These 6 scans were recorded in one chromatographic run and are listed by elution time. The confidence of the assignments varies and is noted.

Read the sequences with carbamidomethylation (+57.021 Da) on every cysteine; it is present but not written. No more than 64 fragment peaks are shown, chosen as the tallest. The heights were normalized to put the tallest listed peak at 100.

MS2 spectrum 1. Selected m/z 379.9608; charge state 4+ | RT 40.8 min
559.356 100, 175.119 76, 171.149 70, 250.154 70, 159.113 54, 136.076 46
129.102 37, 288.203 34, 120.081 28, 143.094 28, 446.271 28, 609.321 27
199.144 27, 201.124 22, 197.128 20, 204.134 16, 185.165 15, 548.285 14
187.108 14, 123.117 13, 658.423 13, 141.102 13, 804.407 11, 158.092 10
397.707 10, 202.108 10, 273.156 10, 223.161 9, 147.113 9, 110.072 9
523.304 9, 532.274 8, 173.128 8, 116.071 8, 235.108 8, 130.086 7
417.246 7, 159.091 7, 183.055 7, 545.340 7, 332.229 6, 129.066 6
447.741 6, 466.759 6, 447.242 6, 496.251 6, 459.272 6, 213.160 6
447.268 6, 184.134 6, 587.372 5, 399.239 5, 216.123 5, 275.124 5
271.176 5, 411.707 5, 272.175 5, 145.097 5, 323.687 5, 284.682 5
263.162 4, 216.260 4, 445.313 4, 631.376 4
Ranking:
1. LSVGDLKDEDLKGK | 0.90
Fragment matches: y1 (147.113), y2 (204.134), y3 (332.229), y4 (445.313), y4++ (223.161), y7 (804.407), y8++ (466.759), y9++ (523.304), y11++ (609.321), b2 (201.124), y1-H2O (129.102), y1-NH3 (130.086), y2-NH3 (187.108), a2 (173.128)

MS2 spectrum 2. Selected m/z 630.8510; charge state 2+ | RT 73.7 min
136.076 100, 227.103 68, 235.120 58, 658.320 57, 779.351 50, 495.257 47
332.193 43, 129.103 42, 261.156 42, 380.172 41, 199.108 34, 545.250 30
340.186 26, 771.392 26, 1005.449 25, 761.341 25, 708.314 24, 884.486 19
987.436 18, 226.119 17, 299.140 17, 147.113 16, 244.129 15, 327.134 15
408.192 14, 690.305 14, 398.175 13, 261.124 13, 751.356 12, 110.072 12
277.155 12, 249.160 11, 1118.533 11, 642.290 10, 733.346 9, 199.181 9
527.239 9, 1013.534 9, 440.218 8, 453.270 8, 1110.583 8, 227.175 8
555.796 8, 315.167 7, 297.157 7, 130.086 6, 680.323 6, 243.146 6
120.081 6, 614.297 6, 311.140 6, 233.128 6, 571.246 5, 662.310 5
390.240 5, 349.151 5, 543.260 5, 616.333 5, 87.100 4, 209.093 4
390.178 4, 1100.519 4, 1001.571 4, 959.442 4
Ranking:
1. TGTTEWLLLAR | 0.60
Fragment matches: y8 (1001.571)
Likely also present: HPYFYAPELLYYANK, charge 3, m/z 630.31; its peaks: y1 (147.113), b2 (235.120), y2 (261.156), y3 (332.193), y4 (495.257), b4 (545.250), y5 (658.320), b5 (708.314), b6 (779.351), y7 (884.486), b8 (1005.449), y8 (1013.534), y9 (1110.583), b9 (1118.533)

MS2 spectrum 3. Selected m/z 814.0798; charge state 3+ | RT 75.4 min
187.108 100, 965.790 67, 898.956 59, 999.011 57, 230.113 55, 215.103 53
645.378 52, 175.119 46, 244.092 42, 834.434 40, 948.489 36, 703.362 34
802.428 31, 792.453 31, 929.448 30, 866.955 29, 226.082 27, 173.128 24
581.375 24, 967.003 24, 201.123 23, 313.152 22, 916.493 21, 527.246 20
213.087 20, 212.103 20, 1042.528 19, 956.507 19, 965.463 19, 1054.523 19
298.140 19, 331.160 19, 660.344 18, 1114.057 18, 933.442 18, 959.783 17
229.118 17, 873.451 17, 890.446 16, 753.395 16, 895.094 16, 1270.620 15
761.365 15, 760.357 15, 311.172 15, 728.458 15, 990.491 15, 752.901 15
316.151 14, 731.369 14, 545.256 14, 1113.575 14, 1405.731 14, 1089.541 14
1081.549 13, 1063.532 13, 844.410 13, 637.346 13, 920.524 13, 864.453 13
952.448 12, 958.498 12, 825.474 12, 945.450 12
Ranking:
1. DVTQTVEYVDQNQKFPM(+15.99)LLR | 0.99
Fragment matches: y1 (175.119), y5 (645.378), y11 (1405.731), y11++ (703.362), y12++ (752.901), y13++ (834.434), y14++ (898.956), y15++ (948.489), y16++ (999.011), y18++ (1113.575), b2 (215.103), b3 (316.151), b5 (545.256), y5-CH4SO (581.375), y10-NH3++ (637.346), y14-CH4SO++ (866.955), y14-NH3++ (890.446), y15-CH4SO++ (916.493), y16-NH3++ (990.491), y17-NH3++ (1054.523), b3-H2O (298.140), b5-H2O (527.246), a2 (187.108), int(VT-CO) (173.128), int(VT) (201.123), int(TQ-H2O) (212.103), int(VE) (229.118), int(TQ) (230.113), int(DQ) (244.092), int(TQT-H2O) (313.152), int(TQT) (331.160)

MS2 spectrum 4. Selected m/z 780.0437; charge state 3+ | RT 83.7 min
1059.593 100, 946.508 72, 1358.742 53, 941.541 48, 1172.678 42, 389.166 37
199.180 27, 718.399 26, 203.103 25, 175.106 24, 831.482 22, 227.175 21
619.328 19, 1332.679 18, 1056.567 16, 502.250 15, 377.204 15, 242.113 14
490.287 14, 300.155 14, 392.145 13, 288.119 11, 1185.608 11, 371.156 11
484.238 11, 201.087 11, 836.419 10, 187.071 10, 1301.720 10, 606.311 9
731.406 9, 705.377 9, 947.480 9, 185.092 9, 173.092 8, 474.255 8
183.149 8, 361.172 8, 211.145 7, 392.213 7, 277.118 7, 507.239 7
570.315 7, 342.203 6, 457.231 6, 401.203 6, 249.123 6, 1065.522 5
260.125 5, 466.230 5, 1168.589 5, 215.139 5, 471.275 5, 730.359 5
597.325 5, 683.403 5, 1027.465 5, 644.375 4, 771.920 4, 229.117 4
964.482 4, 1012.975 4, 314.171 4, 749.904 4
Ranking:
1. EALM(+15.99)TTVHAMTATQMVVDGTSK | 0.45
2. EALMTTVHAM(+15.99)TATQMVVDGTSK | 0.45
The doubt is over which residue is modified.
Fragment matches (top candidate): y4 (392.213), y5 (507.239), y6 (606.311), y7 (705.377), y8 (836.419), y9 (964.482), y10 (1065.522), y19++ (1012.975), b2 (201.087), b3 (314.171), a2 (173.092)

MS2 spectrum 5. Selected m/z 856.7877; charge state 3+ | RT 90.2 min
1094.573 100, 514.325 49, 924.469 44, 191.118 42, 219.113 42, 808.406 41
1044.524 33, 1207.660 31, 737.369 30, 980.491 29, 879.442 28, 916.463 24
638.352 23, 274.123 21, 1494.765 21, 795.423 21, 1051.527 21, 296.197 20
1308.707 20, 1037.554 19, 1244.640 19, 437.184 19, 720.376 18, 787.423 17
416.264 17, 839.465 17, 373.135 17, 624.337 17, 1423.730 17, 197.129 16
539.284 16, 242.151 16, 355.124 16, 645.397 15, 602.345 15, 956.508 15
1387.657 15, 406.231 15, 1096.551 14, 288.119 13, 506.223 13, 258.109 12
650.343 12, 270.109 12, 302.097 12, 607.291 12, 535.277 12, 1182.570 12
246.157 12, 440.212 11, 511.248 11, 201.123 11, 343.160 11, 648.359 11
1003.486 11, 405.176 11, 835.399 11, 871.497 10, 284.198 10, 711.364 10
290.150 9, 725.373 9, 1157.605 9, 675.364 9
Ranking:
1. AVLQITSDGAPSALSIQENAWGLAR | 0.90
Fragment matches: y2 (246.157), y4 (416.264), y5 (602.345), y7 (787.423), y8 (916.463), y9 (1044.524), y10 (1157.605), y11 (1244.640), b3 (284.198), b10 (956.508)
Likely also present: AFADTLGIEFLETSAK, charge 2, m/z 856.94; its peaks: b2 (219.113), b3 (290.150), b4 (405.176), y4 (406.231), b5 (506.223), y5 (535.277), y6 (648.359), y7 (795.423), y8 (924.469), y9 (1037.554), y10 (1094.573), y11 (1207.660), y12 (1308.707), y13 (1423.730), y14 (1494.765)

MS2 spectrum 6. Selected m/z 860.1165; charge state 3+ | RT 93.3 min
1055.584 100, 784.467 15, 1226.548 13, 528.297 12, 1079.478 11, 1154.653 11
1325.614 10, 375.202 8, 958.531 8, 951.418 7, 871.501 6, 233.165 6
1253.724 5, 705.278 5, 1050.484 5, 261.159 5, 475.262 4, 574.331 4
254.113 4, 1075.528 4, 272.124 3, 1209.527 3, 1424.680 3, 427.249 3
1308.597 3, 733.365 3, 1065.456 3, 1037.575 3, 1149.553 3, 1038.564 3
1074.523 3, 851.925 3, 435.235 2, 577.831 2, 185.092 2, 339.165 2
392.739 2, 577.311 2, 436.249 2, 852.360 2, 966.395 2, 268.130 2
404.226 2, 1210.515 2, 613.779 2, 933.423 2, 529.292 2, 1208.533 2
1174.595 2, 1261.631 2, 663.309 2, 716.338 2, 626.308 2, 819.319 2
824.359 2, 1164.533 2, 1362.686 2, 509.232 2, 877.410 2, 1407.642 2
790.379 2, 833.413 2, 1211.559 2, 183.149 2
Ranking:
1. FINPGGFGSSDFVVVPSSPLVAASAR | 0.99
Fragment matches: y4 (404.226), y5 (475.262), y6 (574.331), y8 (784.467), y8++ (392.739), y9 (871.501), y9++ (436.249), y10 (958.531), y11 (1055.584), y11++ (528.297), y12 (1154.653), y12++ (577.831), y13 (1253.724), b2 (261.159), b3 (375.202), b7 (733.365), b8 (790.379), b9 (877.410), b11 (1079.478), b12 (1226.548), b13 (1325.614), b14 (1424.680), y9-H2O++ (427.249), y11-H2O (1037.575), y11-NH3 (1038.564), b7-NH3 (716.338), b12-H2O (1208.533), b12-NH3 (1209.527), b13-NH3 (1308.597), b14-NH3 (1407.642), a2 (233.165), int(PS) (185.092), int(PSS-H2O) (254.113), int(PSS) (272.124)

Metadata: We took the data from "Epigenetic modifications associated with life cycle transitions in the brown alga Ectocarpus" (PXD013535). Derived from Ectocarpus siliculosus. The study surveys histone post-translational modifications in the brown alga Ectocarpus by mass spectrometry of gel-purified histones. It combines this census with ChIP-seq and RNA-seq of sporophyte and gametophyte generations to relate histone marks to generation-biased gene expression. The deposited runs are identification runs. Sample details: strain: Ec32; material: histones from isolated nuclei; extract: acid-extracted histones, SDS-PAGE gel band, protease digest. Protein digestion was performed with trypsin. Recorded with HCD fragmentation (instrument: Q Exactive HF-X).